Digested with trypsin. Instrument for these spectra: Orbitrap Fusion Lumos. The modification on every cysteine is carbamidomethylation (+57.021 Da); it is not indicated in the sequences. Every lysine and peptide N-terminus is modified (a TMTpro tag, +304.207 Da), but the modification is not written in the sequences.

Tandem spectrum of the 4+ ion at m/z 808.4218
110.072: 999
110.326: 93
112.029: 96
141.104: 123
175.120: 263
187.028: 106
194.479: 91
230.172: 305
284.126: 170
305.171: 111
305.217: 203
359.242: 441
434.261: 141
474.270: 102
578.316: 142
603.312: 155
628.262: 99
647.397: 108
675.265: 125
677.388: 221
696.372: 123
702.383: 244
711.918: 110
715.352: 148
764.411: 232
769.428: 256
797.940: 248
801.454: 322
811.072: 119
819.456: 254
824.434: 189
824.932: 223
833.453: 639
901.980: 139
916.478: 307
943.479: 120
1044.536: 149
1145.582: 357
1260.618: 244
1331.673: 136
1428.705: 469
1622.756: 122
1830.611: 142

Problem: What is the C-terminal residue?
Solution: Arginine (R)

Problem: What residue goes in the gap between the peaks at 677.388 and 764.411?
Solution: Difference 87.023, in line with serine (S) (residue mass 87.032).

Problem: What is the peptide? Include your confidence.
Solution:
  EGSVSPKEDGAHPADTQDVVEDALR, 0.99

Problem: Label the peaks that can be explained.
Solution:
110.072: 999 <imm(H)>
110.326: 93 <?>
112.029: 96 <?>
141.104: 123 <?>
175.120: 263 <y1+>
187.028: 106 <?>
194.479: 91 <?>
230.172: 305 <?>
284.126: 170 <PAD internal>
305.171: 111 <?>
305.217: 203 <intact tag>
359.242: 441 <y3+>
434.261: 141 <b1+>
474.270: 102 <y4+>
578.316: 142 <b3+>
603.312: 155 <y5+>
628.262: 99 <PADTQD internal>
647.397: 108 <b7++>
675.265: 125 <?>
677.388: 221 <b4+>
696.372: 123 <?>
702.383: 244 <y6+>
711.918: 110 <b8++>
715.352: 148 <?>
764.411: 232 <b5+>
769.428: 256 <b9++>
797.940: 248 <b10++>
801.454: 322 <y7+>
811.072: 119 <?>
819.456: 254 <?>
824.434: 189 <?>
824.932: 223 <b11-NH3++>
833.453: 639 <b11++>
901.980: 139 <b12++>
916.478: 307 <y8+>
943.479: 120 <?>
1044.536: 149 <y9+>
1145.582: 357 <y10+>
1260.618: 244 <y11+>
1331.673: 136 <y12+>
1428.705: 469 <y13+>
1622.756: 122 <?>
1830.611: 142 <?>